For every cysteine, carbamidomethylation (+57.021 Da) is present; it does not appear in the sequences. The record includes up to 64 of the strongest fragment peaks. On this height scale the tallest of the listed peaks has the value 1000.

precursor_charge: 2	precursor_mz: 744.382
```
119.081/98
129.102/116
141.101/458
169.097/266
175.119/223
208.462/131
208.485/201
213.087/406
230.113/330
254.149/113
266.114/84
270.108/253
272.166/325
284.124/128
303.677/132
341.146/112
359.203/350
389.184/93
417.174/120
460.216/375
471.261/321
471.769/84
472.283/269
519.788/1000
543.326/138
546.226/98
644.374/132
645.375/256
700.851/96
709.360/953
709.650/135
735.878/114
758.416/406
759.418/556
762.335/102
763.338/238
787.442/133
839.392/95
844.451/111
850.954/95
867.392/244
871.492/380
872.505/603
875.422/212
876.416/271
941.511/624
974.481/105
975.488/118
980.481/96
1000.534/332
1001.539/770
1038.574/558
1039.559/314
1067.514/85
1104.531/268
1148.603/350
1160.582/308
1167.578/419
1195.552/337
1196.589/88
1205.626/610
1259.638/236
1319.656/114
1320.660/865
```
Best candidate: APDGFELNTALSPR, probability 0.99
Theoretical neutral mass: 1486.7416 Da
Bond coverage: 11 of 13
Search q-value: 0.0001
Source protein: Ribonuclease R (rnr, A0A0J5X971)
Matched peaks:
ion	m/z
y_1+	175.119
y_3+	359.203
y_4+	472.283
y_5+	543.326
y_6+	644.374
y_7+	758.416
y_8+	871.492
y_9+	1000.534
y_12+	1319.656
b_2+	169.097
b_3+	284.124
b_4+	341.146
b_3-H2O+	266.114
a_2+	141.101

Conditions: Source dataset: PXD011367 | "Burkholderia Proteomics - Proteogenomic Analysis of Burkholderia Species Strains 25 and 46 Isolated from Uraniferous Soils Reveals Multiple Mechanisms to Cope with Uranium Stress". The biological material was derived from Burkholderia sp. H5.7(2011). Sample conditions: strain: SRS-46; genome: SAMN08567954; material: cells; treatment: untreated (no uranium); dose: 0 µM uranium; time: 1 day; medium: 4 M medium with 0.04% yeast extract. Proteolysis was carried out with trypsin. The mass spectrometer was Q Exactive.